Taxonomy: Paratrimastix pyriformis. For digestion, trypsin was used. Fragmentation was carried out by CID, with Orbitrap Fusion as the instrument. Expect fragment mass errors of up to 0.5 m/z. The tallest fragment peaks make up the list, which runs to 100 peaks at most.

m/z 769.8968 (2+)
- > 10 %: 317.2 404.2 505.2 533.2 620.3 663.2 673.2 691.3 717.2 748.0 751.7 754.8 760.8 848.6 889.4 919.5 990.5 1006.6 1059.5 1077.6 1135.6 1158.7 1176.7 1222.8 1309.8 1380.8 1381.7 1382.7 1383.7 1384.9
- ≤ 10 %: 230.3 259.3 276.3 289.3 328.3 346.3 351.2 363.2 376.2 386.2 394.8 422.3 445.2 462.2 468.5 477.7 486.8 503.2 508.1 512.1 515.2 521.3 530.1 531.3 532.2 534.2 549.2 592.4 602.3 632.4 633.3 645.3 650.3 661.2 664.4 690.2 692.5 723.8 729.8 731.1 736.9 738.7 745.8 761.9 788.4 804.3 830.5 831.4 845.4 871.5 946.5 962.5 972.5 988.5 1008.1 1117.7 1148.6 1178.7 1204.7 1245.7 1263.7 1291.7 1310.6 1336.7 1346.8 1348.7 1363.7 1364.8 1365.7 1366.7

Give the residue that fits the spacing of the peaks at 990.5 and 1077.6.
The gap comes to 87.1. The residue that fits is serine (S), residue mass 87.0.

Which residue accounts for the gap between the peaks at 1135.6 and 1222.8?
Peak-to-peak difference 87.2; matches serine (S), residue mass 87.0.

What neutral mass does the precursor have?
1537.779 Da. Working: subtract the proton mass 1.00728 from the m/z, then multiply by 2.

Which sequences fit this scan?
[TMT6plex]-SSESAPTTSVSTR (almost certain)

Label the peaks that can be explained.
y2-NH3 259.3 | y2 276.3 | a1 289.3 | b1 317.2 | y3-NH3 346.3 | y3 363.2 | b2-H2O 386.2 | b2 404.2 | y4 462.2 | a3 505.2 | b3-H2O 515.2 | b3 533.2 | b3 M+1 534.2 | y5 549.2 | a4 592.4 | b4-H2O 602.3 | b4 620.3 | y6-H2O 632.4 | y6 650.3 | a5 663.2 | b5-H2O 673.2 | b5 691.3 | y7 751.7 | p-H2O^2 760.8 | b6 788.4 | y8-H2O 830.5 | y8 848.6 | b7-H2O 871.5 | b7 889.4 | y9 919.5 | b8-H2O 972.5 | y10-H2O 988.5 | b8 990.5 | y10 1006.6 | b9-H2O 1059.5 | b9 1077.6 | y11-H2O 1117.7 | y11 1135.6 | b10-H2O 1158.7 | b10 1176.7 | y12-H2O 1204.7 | y12 1222.8 | b11-H2O 1245.7 | b11 1263.7 | b12-H2O 1346.8 | b12 1364.8 | b12 M+1 1365.7

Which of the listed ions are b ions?
b1, b2, b3, b4, b5, b6, b7, b8, b9, b10, b11 and b12.

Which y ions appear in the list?
y2, y3, y4, y5, y6, y7, y8, y9, y10, y11 and y12.

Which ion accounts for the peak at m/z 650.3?
m/z 650.3 = y6; the last 6 residues (TSVSTR), charge 1+.

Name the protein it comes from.
Duf1000 Domain of Thioredoxin-Li 1 (PAPYR_4076, A0ABQ8UNG1), residues 552 to 564.